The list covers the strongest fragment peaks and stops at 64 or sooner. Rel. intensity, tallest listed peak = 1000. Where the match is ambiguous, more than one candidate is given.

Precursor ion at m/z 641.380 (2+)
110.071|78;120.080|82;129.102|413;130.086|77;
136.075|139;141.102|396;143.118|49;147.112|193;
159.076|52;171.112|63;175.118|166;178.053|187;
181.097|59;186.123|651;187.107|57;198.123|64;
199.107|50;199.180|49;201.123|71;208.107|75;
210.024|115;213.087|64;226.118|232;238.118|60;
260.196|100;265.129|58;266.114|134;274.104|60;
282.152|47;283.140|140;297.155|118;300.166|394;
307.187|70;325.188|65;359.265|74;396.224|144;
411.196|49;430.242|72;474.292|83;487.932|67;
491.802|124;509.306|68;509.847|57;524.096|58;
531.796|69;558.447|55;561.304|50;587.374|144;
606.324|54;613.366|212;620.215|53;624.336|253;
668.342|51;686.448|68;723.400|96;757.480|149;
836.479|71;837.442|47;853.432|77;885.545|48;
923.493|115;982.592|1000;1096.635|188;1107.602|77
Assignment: (cam)-KNPQAVLDVLK
Chance of being right: 80%
Close rivals: K(cam)NPQAVLDVLK (10%)
These differ only in where the modification sits.
Measured neutral mass: 1280.745 Da
Matched peaks, taking the likeliest candidate:
129.102  y1-H2O
130.086  y1-NH3
143.118  int(AV-CO)
147.112  y1
171.112  int(AV)
186.123  b1
198.123  int(PQ-CO)
226.118  int(PQ)
260.196  y2
282.152  b2-H2O
283.140  b2-NH3
297.155  int(PQA)
300.166  b2
359.265  y3
396.224  b7-NH3^2
411.196  int(NPQA)
474.292  y4
491.802  y9^2
509.306  int(PQAVL)
587.374  y5
624.336  int(PQAVLD)
686.448  y6
757.480  y7
885.545  y8
923.493  b8
982.592  y9
1096.635  y10

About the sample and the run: The origin of the sample is Mus musculus. Conditions of this sample: material: keratinocytes; genotype: Cre-inducible TurboID-MAP3K1 transgenic. Protein digestion was performed with trypsin. The mass spectrometer used was Orbitrap Eclipse, with HCD as the fragmentation method.